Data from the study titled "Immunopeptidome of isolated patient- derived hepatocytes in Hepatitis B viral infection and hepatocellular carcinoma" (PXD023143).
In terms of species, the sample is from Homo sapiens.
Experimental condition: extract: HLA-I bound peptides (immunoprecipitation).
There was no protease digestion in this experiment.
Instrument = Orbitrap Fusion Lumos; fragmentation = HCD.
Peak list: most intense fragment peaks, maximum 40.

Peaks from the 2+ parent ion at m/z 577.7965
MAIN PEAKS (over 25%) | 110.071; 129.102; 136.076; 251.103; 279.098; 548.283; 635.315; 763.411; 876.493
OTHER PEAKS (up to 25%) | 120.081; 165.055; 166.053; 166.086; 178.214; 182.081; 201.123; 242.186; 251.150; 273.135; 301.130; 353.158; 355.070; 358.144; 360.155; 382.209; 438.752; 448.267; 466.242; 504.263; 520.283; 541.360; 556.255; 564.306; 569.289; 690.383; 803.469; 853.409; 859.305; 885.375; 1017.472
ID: DYLKSPERF (confidence 99%)
Mods: none; Elemental formula: C53H79N13O16; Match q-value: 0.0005; Protein match: Mitochondrial inner membrane m-AAA protease component paraplegin (SPG7, Q9UQ90); Location: 326-334
Ion assignments: 120.081 (imm F); 136.076 (imm Y); 166.086 (y1); 242.186 (LK internal); 251.103 (a2); 279.098 (b2); 382.209 (y6^2+); 438.752 (y7^2+); 548.283 (y4); 635.315 (y5); 763.411 (y6); 876.493 (y7)